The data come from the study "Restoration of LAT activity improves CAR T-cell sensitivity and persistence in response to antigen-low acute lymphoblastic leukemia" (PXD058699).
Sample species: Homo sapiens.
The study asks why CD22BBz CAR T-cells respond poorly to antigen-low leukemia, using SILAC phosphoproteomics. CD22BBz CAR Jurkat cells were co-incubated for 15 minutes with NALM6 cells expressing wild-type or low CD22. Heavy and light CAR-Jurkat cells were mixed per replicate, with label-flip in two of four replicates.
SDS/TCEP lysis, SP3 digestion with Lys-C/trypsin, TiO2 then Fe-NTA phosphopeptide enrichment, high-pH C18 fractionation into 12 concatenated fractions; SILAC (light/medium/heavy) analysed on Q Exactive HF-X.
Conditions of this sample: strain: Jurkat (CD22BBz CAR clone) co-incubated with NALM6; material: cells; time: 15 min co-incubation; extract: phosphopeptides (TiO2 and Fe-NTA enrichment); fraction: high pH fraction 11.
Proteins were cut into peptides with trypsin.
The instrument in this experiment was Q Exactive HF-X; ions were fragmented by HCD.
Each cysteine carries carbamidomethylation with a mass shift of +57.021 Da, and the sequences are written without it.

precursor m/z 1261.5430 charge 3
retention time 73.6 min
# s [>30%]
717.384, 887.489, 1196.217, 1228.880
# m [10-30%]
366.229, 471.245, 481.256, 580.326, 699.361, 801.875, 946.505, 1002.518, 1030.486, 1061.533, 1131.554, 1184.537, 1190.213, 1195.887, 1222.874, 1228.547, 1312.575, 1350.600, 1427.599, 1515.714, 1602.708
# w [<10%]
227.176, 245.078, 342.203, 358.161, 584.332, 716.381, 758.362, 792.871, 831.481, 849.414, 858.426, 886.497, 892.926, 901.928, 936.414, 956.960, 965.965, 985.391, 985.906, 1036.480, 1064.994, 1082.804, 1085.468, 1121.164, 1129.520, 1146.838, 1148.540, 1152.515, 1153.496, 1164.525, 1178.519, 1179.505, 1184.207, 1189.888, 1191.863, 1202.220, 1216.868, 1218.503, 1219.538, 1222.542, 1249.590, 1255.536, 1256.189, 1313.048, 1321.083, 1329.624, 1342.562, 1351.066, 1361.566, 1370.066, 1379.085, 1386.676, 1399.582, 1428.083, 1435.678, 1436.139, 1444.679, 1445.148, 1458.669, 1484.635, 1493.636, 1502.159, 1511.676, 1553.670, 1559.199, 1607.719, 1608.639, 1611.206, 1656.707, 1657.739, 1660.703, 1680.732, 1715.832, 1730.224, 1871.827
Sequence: ILDELDK[Label:2H(4)]DDSTHESLSQES[Phospho]ES[Phospho]EEDGIHVDSQK[Label:2H(4)]
How sure: 0.95
Modified residues: a SILAC label on K7, phosphorylation on S19, phosphorylation on S21 and a SILAC label on K32; Elemental formula: C147H226[2H]8N40O72P2; Calculated monoisotopic mass: 3781.5856 Da; Bond coverage: 23 of 31; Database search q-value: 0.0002; Protein: RNA polymerase II-associated protein 3 (RPAP3, Q9H6T3); Protein positions: 101-132; Taxon: Homo sapiens; Order taken from the database: S10-H12, S19-E20, S21-E22, G25-I26, S30-K32
Peaks accounted for: {"366.23": "y3", "481.26": "y4", "580.33": "y5", "717.38": "y6", "887.49": "y8", "1002.52": "y9", "1131.55": "y10", "1427.60": "y12", "227.18": "b2", "342.20": "b3", "471.25": "b4", "584.33": "b5", "699.36": "b6", "831.48": "b7", "946.51": "b8", "1061.53": "b9", "1386.68": "b12", "1515.71": "b13", "758.36": "b13^2", "801.88": "b14^2", "1715.83": "b15", "858.43": "b15^2", "901.93": "b16^2", "965.97": "b17^2", "1030.49": "b18^2", "1329.62": "y12-98", "1458.67": "y13-98", "1085.47": "y19-98^2", "1218.50": "y21-98^2", "1370.07": "y24-98^2", "1493.64": "y26-98^2", "792.87": "b14-18^2", "849.41": "b15-18^2", "892.93": "b16-18^2", "956.96": "b17-18^2", "1064.99": "b19-98^2", "1129.52": "b20-98^2", "1399.58": "b24-98^2", "1428.08": "b25-98^2", "1484.64": "b26-98^2", "1228.88": "precursor-98^3", "1255.54": "precursor-18^3", "245.08": "int(DE)", "358.16": "int(LDE)"}